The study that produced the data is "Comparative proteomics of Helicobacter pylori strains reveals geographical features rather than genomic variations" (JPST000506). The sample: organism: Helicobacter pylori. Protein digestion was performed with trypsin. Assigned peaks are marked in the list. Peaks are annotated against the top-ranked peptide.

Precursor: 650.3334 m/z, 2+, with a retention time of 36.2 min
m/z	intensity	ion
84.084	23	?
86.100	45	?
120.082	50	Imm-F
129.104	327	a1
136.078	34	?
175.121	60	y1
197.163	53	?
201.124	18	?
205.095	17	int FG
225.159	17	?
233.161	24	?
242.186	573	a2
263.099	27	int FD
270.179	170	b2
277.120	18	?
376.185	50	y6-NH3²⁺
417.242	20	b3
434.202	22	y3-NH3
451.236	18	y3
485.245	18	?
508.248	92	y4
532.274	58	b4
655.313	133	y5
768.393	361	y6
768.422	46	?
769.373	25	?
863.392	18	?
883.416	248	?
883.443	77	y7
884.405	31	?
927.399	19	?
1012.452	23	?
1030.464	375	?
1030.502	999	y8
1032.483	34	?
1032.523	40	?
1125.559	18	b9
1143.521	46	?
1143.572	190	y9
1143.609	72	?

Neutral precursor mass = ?
Take the m/z, subtract 1.00728, multiply what remains by 2, and you get 1298.652 Da.

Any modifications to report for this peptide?
Yes, specifically carbamidomethylation on the N-terminus.

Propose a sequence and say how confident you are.
#1 [+57.0215]-VLFDLFGFER (probable, 85%)

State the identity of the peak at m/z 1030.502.
The signal at m/z 1030.502 is annotated y8: the last 8 residues (FDLFGFER), charge 1+.